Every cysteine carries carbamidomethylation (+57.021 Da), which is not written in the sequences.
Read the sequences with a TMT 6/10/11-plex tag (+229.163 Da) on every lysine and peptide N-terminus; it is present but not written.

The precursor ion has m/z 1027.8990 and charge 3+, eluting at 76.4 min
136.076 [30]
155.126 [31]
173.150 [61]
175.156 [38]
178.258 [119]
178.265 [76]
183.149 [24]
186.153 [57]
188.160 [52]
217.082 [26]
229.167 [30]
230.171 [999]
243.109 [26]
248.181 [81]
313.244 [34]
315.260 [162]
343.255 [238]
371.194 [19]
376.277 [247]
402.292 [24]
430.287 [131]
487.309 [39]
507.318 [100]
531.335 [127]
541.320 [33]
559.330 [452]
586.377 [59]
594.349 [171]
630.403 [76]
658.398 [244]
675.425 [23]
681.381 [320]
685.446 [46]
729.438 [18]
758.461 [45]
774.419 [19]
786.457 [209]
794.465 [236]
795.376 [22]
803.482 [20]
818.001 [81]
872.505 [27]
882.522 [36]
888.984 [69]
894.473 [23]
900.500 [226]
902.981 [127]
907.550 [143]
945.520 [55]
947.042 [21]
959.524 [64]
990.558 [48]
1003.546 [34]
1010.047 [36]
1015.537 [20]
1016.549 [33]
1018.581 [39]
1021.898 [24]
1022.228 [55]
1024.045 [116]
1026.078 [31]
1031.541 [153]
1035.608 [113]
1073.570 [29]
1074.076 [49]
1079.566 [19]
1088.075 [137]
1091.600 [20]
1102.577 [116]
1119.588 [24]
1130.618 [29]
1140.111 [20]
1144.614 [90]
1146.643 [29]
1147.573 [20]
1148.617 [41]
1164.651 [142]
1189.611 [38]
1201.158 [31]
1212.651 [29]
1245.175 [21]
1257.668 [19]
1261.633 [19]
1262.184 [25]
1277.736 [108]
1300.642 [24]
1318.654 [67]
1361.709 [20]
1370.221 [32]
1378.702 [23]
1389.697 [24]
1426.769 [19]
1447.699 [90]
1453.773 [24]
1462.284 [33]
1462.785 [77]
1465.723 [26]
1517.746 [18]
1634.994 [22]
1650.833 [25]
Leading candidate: LSEVQNMASEEKLEQLLSSMK
Confidence: 99%
Molecular formula: C124[13C]12H232N29[15N]3O43S2 | Calculated mass: 3080.6706 Da | Cleavages seen: 20 of 20 | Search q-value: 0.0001 | Protein match: Isocitrate dehydrogenase [NAD] subunit, mitochondrial (Idh3b, G3H450) | Protein positions: 85-105 | Residues whose order the peaks leave open: none
Peak labels: int. SE 217.082; intact tag 230.171; int. QN 243.109; a1 315.260; b1 343.255; int. LEQ 371.194; y1 376.277; a2 402.292; b2 430.287; int. EK 487.309; y2 507.318; a3 531.335; b3-H2O 541.320; b3 559.330; y3 594.349; a4 630.403; b4 658.398; y4 681.381; int. EEKL 729.438; a5 758.461; b5 786.457; y5 794.465; y10(2+) 818.001; a6 872.505; y11(2+) 882.522; b12-NH3(2+) 894.473; b6 900.500; b12(2+) 902.981; y6 907.550; y12(2+) 947.042; b13(2+) 959.524; y13(2+) 990.558; a7 1003.546; b14-NH3(2+) 1015.537; y7-NH3 1018.581; prec-H2O(3+) 1021.898; prec-NH3(3+) 1022.228; b14(2+) 1024.045; y14(2+) 1026.078; b7 1031.541; y7 1035.608; b15-NH3(2+) 1079.566; b15(2+) 1088.075; y15(2+) 1091.600; b8 1102.577; y16-NH3(2+) 1140.111; b16(2+) 1144.614; y8-H2O 1146.643; y16(2+) 1148.617; y8 1164.651; b9 1189.611; b17(2+) 1201.158; y17(2+) 1212.651; y18(2+) 1262.184; y9 1277.736; b10-H2O 1300.642; b10 1318.654; y20-NH3(2+) 1361.709; y20(2+) 1370.221; b11 1447.699; y10 1634.994

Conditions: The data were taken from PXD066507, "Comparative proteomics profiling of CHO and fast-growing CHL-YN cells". The sample derives from Cricetulus griseus. The study compares the proteomes of antibody-producing Chinese hamster lung (CHL-YN) cells, antibody-producing CHO-K1 cells and Chinese hamster lung tissue. The aim is to find which features of the fast-growing CHL-YN host come from the tissue and which are unique to the cell line. Biological triplicates of each group were TMT10plex-labelled, pooled and fractionated into 24 fractions, so each run holds all groups. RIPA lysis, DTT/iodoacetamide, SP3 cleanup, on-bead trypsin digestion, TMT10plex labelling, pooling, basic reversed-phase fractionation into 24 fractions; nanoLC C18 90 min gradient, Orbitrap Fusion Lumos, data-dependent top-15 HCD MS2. Conditions of this sample: tmt channels: CHO-K1-IgG cells, CHL-YN-IgG cells, lung tissue (triplicates); fraction: 24. Protease used: trypsin. Mass spectrometer: Orbitrap Fusion Lumos. Fragmentation method: HCD.